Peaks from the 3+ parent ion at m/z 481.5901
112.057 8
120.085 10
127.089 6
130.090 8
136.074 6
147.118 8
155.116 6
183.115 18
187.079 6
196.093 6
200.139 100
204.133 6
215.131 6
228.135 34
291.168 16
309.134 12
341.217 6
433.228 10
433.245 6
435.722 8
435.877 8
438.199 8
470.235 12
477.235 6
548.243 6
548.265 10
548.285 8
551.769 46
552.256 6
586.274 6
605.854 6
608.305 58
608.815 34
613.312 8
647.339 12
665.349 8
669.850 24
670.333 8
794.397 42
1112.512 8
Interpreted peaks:
200.139	a2
608.305	y12^2
551.769	y11^2
794.397	y8
228.135	b2
291.168	y3
647.339	y7
548.265	y6
204.133	y2
341.217	b3
433.245	y5
Proposed peptide: NLINGHFVDAASGK (very strong, 99%)
Modified residues: none
Error: +11.8 ppm
Matched intensity: 55%
Bonds covered: 8 of 13
Precursor neutral mass: 1441.748 Da
Order not shown by the fragments: N1-L2, N4-H6, G13-K14

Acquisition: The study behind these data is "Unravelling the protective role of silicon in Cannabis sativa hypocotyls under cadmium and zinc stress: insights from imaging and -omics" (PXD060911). The sample is from Cannabis sativa. Conditions of this sample: material: hypocotyl; treatment: cadmium + silicon. Protein cleavage by trypsin. Acquired on TripleTOF 6600 with CID.